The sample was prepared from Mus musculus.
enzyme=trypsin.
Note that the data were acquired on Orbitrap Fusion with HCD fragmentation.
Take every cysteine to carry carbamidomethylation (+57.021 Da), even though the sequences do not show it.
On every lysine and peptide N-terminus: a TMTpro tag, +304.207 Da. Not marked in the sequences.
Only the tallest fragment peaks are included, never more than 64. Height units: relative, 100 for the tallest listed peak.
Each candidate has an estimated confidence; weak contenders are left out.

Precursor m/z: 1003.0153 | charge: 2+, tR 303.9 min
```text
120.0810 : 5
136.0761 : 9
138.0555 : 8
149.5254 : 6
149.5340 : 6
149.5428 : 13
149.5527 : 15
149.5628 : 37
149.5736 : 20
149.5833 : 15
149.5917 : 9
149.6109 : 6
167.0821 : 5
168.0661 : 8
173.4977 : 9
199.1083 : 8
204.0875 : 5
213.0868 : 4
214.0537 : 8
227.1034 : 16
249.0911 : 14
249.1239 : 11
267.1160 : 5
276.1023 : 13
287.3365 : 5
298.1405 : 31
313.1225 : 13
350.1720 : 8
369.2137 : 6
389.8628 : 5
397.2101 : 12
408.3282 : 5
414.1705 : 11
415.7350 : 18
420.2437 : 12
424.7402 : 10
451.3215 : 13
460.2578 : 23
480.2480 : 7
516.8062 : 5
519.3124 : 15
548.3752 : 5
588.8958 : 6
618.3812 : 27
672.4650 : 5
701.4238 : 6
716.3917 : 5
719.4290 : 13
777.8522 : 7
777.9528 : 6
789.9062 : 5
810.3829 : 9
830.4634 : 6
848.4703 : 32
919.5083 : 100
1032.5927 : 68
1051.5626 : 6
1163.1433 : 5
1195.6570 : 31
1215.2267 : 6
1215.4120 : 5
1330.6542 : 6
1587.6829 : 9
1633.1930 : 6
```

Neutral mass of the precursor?
(m/z − 1.00728) × 2 = 2004.016 Da.

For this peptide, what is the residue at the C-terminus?
Phenylalanine (F)

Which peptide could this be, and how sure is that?
  DVVTEAIYPEAVTM[Oxidation]F	0.99

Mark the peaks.
immonium F = 120.08 | immonium Y = 136.08 | internal-PE-CO = 199.11 | internal-PE = 227.10 | internal-TM[Oxidation] = 249.09 | y(2)-CH4SO = 249.12 | internal-PEA = 298.14 | y(2) = 313.12 | y(3)-CH4SO = 350.17 | internal-PEAV = 397.21 | y(3) = 414.17 | b(1) = 420.24 | b(2) = 519.31 | b(3) = 618.38 | b(4)-H2O = 701.42 | b(4) = 719.43 | b(5)-H2O = 830.46 | b(5) = 848.47 | b(6) = 919.51 | b(7) = 1032.59 | b(8) = 1195.66